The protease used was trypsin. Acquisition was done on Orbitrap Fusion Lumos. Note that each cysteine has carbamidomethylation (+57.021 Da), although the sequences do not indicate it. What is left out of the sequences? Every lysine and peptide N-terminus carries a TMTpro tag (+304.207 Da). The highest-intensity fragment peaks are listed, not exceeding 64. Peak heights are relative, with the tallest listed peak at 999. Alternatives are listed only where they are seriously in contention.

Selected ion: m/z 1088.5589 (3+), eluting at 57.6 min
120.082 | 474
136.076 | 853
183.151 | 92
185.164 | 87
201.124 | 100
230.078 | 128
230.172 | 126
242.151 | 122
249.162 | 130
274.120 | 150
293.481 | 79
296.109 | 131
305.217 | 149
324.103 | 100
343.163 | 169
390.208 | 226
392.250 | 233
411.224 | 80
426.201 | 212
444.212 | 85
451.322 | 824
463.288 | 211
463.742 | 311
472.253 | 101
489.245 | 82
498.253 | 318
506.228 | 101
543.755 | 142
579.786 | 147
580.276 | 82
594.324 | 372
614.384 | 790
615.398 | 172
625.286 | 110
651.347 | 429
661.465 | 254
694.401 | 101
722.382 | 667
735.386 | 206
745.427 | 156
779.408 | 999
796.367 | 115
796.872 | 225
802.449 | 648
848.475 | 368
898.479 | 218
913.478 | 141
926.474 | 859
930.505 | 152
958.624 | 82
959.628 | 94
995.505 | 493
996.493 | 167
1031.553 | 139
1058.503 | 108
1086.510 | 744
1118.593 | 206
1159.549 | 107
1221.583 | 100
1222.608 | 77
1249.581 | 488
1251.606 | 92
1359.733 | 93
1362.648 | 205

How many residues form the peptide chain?
24 residues.

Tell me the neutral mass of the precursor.
The neutral mass is 3262.655 Da, from (m/z − 1.00728) × 3.

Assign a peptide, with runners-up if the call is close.
SAMGAGFCYINDLTVIQSTQGMYK
P(correct): 99%

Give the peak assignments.
immonium F at 120.082, immonium Y at 136.076, int(TV) at 201.124, int(ND) at 230.078, int(IQ) at 242.151, int(CY-CO) at 296.109, intact tag at 305.217, int(CY) at 324.103, int(IND) at 343.163, b1 at 392.250, int(NDLT) at 444.212, y1 at 451.322, b2 at 463.288, int(YIND) at 506.228, b3 at 594.324, y2 at 614.384, b4 at 651.347, b5 at 722.382, y3 at 745.427, b6 at 779.408, y4 at 802.449, a7 at 898.479, y5-NH3 at 913.478, b7 at 926.474, y5 at 930.505, y6 at 1031.553, b8 at 1086.510, y7 at 1118.593, a9 at 1221.583, b9 at 1249.581, y9 at 1359.733, b10 at 1362.648